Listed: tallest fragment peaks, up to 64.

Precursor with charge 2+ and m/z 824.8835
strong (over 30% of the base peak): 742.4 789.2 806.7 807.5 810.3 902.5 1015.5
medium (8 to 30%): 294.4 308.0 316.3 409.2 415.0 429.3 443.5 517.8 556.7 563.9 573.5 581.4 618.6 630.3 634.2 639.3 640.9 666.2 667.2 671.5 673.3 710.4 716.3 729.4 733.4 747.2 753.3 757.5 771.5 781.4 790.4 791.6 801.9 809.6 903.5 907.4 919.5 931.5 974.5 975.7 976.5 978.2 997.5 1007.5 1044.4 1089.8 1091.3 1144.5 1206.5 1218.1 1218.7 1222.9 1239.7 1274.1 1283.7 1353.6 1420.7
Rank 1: VEFEELC[+57.0215]ADLFDR[+6.0201]
Confidence: 0.99
Calculated mass: 1647.7546 Da
Intensity explained: 27%
Bond coverage: 8 of 12
Protein match: Hypoxia up-regulated protein 1 (Hyou1, Q9JKR6)
Protein's organism: Mus musculus
Precursor neutral mass: 1647.752 Da
Order taken from the database: V1-E2, F3-E4, D9-L10, D12-R13
Identified fragments:
- b5, 634.2
- y5, 671.5
- b6-H2O, 729.4
- y6, 742.4
- y7, 902.5
- y7 iso1, 903.5
- b7, 907.4
- y8-H2O, 997.5
- y8, 1015.5
- y9, 1144.5
- b10, 1206.5
- b11, 1353.6
- y11, 1420.7

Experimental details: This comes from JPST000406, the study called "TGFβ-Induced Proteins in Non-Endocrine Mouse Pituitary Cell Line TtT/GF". This sample is of Mus musculus origin. The sample: strain: TtT/GF; material: cultured cells; silac mix: vehicle (light) and TGFβ (heavy); fraction: fraction 1. Digestion was done with trypsin. The instrument used was LTQ Orbitrap. MS2 resolution: low (0.5 m/z tolerance).